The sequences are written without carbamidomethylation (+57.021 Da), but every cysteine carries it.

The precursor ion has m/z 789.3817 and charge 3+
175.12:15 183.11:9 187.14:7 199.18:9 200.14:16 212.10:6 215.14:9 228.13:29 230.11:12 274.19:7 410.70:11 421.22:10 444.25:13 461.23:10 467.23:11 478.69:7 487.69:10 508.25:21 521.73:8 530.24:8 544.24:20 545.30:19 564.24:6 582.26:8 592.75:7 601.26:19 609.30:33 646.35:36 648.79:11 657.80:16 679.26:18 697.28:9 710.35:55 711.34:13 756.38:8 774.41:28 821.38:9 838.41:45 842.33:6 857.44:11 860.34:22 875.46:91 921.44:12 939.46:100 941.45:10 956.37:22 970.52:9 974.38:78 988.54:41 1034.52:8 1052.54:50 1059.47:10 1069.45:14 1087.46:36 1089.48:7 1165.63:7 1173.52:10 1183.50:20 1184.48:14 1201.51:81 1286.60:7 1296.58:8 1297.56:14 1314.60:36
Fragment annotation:
175.12: y1 +R
274.19: y2 +V
421.22: y3 +M[+15.9949]
508.25: y4 +S
609.30: y5 +T
710.35: y6 +T
838.41: y7 +Q
939.46: y8 +T
1052.54: y9 +I
1165.63: y10 +I
467.23: b4
582.26: b5 +D
697.28: b6 +D
860.34: b7 +Y
974.38: b8 +N
487.69: b8^2
1087.46: b9 +L
544.24: b9^2
1201.51: b10 +N
601.26: b10^2
1314.60: b11 +I
657.80: b11^2
444.25: y4-CH4SO
545.30: y5-CH4SO
646.35: y6-CH4SO
774.41: y7-CH4SO
821.38: y7-NH3
410.70: y7-H2O^2
875.46: y8-CH4SO
921.44: y8-H2O
461.23: y8-H2O^2
988.54: y9-CH4SO
1034.52: y9-H2O
941.45: y16-H2O^2
564.24: b5-H2O
679.26: b6-H2O
842.33: b7-H2O
956.37: b8-H2O
478.69: b8-H2O^2
1069.45: b9-H2O
1183.50: b10-H2O
1184.48: b10-NH3
592.75: b10-NH3^2
1296.58: b11-H2O
1297.56: b11-NH3
648.79: b11-H2O^2
1059.47: a9
1173.52: a10
1286.60: a11
187.14: int. IT-CO
200.14: int. NL-CO
212.10: int. TQ-H2O
215.14: int. IT
228.13: int. NL
230.11: int. TQ
Top candidate: ESLHDDYNLNIITQTTSM[+15.9949]VR 0.99
Modifications: oxidation on M18; Elemental formula: C99H160N28O37S; Mass error: +0.5 ppm; Matched intensity: 94%; Cleavages seen: 16 of 19; From protein: Nephrocystin 3-like N-terminal domain-containing protein (ASPBRDRAFT_162737, A0A1L9U5M6); Location: 1663-1682; Precursor neutral mass: 2365.123 Da

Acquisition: Source organism: Aspergillus brasiliensis CBS 101740. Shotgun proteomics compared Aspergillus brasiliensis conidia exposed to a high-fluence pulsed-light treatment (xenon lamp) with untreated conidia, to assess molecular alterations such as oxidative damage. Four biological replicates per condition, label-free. The sample: strain: CBS 101740; material: conidia; treatment: pulsed light; dose: 1.24 J/cm2. For digestion, trypsin was used. What were the spectra measured on? Q Exactive HF.